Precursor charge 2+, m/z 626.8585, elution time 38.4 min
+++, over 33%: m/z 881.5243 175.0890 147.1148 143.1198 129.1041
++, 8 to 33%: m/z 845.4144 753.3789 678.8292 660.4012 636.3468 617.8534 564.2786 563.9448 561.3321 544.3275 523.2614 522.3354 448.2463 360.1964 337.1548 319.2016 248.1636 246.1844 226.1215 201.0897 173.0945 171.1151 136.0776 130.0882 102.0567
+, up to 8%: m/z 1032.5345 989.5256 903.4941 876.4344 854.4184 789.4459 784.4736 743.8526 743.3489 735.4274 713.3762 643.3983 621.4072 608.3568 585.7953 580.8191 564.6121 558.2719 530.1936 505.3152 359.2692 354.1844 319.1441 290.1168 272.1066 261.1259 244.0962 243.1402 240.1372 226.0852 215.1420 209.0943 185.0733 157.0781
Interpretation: ENKPYVYIVK, 0.99
Molecular formula: C60H93N13O16
Calculated mass: 1251.6863 Da
Mass error: +12.9 ppm
Share of listed intensity explained: 44%
Protein: HlyD family efflux transporter periplasmic adaptor subunit (RAK27_02255, A0AAW9JQ85)
Position in protein: 229-238
Measured neutral mass: 1251.702 Da
Stretches of unproven order: E1-N2
Fragment assignments: 147.1148 = y1; 246.1844 = y2; 359.2692 = y3; 522.3354 = y4; 621.4072 = y5; 784.4736 = y6; 881.5243 = y7; 505.3152 = y8 2+; 244.0962 = b2; 129.1041 = y1-H2O; 130.0882 = y1-NH3; 226.0852 = b2-H2O; 354.1844 = b3-H2O; 713.3762 = b6-H2O; 876.4344 = b7-H2O; 989.5256 = b8-H2O; 102.0567 = a1; 617.8534 = precursor-H2O 2+; 360.1964 = int. PYV; 523.2614 = int. PYVY; 636.3468 = int. PYVYI; 136.0776 = Imm-Y

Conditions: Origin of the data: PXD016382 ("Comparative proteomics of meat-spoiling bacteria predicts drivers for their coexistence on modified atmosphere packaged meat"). Sample details: material: bacterial cells; medium: meat simulation medium; time: exponential growth phase. Digested with trypsin. MS instrument: Q Exactive HF-X | fragmentation: HCD.